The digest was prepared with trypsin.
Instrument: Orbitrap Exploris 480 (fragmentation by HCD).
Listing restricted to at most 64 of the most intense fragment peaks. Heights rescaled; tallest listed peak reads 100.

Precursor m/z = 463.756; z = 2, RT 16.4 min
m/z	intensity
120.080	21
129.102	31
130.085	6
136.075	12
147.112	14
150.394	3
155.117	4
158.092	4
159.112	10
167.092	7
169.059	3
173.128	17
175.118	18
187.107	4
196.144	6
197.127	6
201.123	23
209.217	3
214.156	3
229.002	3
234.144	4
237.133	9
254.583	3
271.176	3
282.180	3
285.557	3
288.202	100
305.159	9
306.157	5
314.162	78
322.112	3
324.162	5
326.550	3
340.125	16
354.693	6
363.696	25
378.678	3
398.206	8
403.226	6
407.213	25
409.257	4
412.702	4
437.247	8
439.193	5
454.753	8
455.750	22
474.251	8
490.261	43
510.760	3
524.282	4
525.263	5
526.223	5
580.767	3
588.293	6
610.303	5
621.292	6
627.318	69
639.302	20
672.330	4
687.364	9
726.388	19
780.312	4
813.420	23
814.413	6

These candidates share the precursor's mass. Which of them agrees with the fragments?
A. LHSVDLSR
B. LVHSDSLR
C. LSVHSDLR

C. Matched b and y ions stand at 5 for A, 7 for B and 14 for C.

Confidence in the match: 0.99
Peak labels: y1-NH3 at 158.092; internal SV-CO at 159.112; a2 at 173.128; y1 at 175.118; internal SV at 187.107; b2 at 201.123; internal VH at 237.133; y2-NH3 at 271.176; b3-H2O at 282.180; y2 at 288.202; y5-H2O(2+) at 305.159; y5(2+) at 314.162; internal HSD-H2O at 322.112; internal HSD at 340.125; y6-H2O(2+) at 354.693; y6(2+) at 363.696; y7-H2O(2+) at 398.206; y3 at 403.226; y7(2+) at 407.213; a4 at 409.257; b4 at 437.247; internal VHSD at 439.193; prec-H2O(2+) at 454.753; y4 at 490.261; b5 at 524.282; b6-H2O at 621.292; y5 at 627.318; b6 at 639.302; y6 at 726.388; y7 at 813.420